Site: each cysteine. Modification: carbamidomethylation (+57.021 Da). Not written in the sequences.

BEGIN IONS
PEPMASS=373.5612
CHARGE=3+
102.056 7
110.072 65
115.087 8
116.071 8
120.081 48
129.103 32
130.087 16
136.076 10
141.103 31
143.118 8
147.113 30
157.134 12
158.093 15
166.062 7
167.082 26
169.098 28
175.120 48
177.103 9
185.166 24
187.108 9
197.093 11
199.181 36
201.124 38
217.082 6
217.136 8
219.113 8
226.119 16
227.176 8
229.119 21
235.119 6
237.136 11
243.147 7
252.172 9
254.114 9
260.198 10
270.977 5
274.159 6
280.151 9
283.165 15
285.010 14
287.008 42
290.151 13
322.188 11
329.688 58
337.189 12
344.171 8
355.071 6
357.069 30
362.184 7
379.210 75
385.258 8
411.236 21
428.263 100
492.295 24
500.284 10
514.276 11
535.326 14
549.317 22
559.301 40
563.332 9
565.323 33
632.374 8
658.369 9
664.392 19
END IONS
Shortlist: unassigned
Neutral mass: 1117.662 Da

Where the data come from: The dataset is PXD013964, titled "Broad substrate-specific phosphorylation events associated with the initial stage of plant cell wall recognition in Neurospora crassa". The biological source of the sample is Neurospora crassa. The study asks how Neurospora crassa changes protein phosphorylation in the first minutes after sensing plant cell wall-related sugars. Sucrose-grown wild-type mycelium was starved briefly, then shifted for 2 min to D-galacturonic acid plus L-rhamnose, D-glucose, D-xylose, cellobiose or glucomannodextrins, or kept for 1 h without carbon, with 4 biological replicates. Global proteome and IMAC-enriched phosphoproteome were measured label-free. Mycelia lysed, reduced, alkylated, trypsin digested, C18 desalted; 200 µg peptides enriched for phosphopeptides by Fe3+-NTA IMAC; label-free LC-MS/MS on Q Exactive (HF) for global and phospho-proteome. Sample details: strain: FGSC 2489; genotype: wild type; medium: Vogel's salts, pre-grown on 2% sucrose; treatment: cellobiose; dose: 0.5%; time: 2 minute. enzyme=trypsin.